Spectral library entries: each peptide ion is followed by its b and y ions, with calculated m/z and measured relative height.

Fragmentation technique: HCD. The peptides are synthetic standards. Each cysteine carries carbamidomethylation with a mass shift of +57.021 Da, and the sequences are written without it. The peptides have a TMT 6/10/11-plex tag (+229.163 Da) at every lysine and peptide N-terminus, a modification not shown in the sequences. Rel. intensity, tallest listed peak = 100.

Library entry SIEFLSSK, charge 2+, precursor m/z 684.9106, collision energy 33
317.202	58	b1
376.276	40	y1
430.286	49	b2
463.308	36	y2
550.340	92	y3
559.329	100	b3
663.424	55	y4
706.397	61	b4
810.492	68	y5
819.481	56	b5
906.513	25	b6
939.535	67	y6
993.545	15	b7
1052.619	41	y7

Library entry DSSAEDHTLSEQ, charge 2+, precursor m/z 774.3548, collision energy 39
147.076	16	y1
276.119	2	y2
345.197	14	b1
363.151	2	y3
432.229	6	b2
486.217	61	b7(2+)
515.228	8	y9(2+)
519.261	12	b3
536.741	40	b8(2+)
590.298	17	b4
593.283	3	b9(2+)
636.799	3	b10(2+)
701.320	2	b11(2+)
719.341	21	b5
834.368	100	b6
971.427	4	b7

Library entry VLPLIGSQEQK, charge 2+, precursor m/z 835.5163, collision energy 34
329.239	86	b1
376.276	17	y1
442.323	100	b2
504.334	17	y2
509.790	2	y7(2+)
539.375	4	b3
614.859	12	y9(2+)
633.377	9	y3
652.460	20	b4
671.401	7	y10(2+)
761.435	6	y4
765.544	16	b5
822.565	4	b6
848.468	7	y5
905.489	34	y6
909.597	2	b7
1018.573	11	y7
1037.656	2	b8
1131.657	4	y8
1166.698	2	b9
1228.710	45	y9
1294.757	1	b10
1341.794	11	y10

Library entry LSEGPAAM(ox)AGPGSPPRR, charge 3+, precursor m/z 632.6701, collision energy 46
175.119	44	y1
214.640	1	y3(2+)
263.166	9	y4(2+)
306.682	2	y5(2+)
331.220	2	y2
343.254	19	b1
383.720	11	y7(2+)
412.230	4	y8(2+)
428.273	4	y3
430.286	15	b2
447.749	3	y9(2+)
525.326	8	y4
559.329	24	b3
612.358	3	y5
616.350	100	b4
669.379	4	y6
713.403	5	b5
766.432	7	y7
784.440	37	b6
823.453	5	y8
855.477	21	b7
894.490	4	y9
1002.513	1	b8

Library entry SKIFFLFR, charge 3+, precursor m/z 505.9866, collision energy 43
175.119	94	y1
317.202	14	b1
322.187	12	y2
337.734	26	b2(2+)
394.276	57	b3(2+)
435.271	8	y3
467.810	100	b4(2+)
541.344	36	b5(2+)
582.340	13	y4
597.886	6	b6(2+)
600.379	3	y7(2+)
674.460	2	b2
729.408	19	y5
787.544	4	b3
842.492	11	y6
934.613	8	b4

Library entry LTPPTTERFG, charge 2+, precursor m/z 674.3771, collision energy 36
223.108	10	y2
343.254	71	b1
379.209	26	y3
404.203	2	y7(2+)
444.302	85	b2
452.730	9	y8(2+)
508.251	6	y4
563.327	27	b8(2+)
609.299	5	y5
636.861	2	b9(2+)
710.347	4	y6
739.455	14	b5
807.400	19	y7
840.503	7	b6
904.452	100	y8
969.545	9	b7
1005.500	43	y9

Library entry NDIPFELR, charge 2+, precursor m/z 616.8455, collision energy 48
175.119	38	y1
288.203	25	y2
344.213	15	b1
417.246	2	y3
459.240	100	b2
564.314	1	y4
572.324	22	b3
661.367	6	y5
669.377	3	b4
774.451	7	y6
816.445	1	b5

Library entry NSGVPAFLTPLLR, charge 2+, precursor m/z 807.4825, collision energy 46
175.119	65	y1
288.203	8	y2
344.213	38	b1
431.245	38	b2
488.267	100	b3
498.340	26	y4
587.335	89	b4
599.388	5	y5
684.388	5	b5
712.472	4	y6
755.425	40	b6
859.540	3	y7
902.493	16	b7
930.577	3	y8
1015.577	2	b8
1027.630	16	y9
1116.625	1	b9
1126.698	1	y10
1183.720	2	y11
1270.752	3	y12

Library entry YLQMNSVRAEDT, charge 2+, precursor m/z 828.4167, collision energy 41
120.066	4	y1
393.234	89	b1
506.318	53	b2
591.273	9	y5
611.334	12	b8(2+)
634.376	100	b3
690.342	8	y6
765.417	47	b4
768.888	16	b11(2+)
777.374	7	y7
879.460	45	b5
891.417	11	y8
966.492	36	b6
1022.457	8	y9
1065.560	8	b7
1150.516	12	y10
1263.600	23	y11

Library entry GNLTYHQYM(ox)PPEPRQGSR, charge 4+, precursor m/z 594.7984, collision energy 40
175.119	48	y1
262.151	1	y2
287.192	4	b1
302.170	1	y5(2+)
319.172	5	y3
341.849	1	y9(3+)
350.696	100	y6(2+)
401.235	33	b2
447.231	9	y4
458.248	19	b6(2+)
463.744	10	y8(2+)
512.270	49	y9(2+)
514.319	36	b3
522.277	31	b7(2+)
585.788	5	y10(2+)
603.809	11	b8(2+)
615.366	73	b4
667.320	9	y11(2+)
700.385	18	y6
731.349	6	y12(2+)
778.430	58	b5
799.878	2	y13(2+)
915.489	11	b6
926.480	12	y8
1023.533	7	y9
1043.547	3	b7
1206.610	2	b8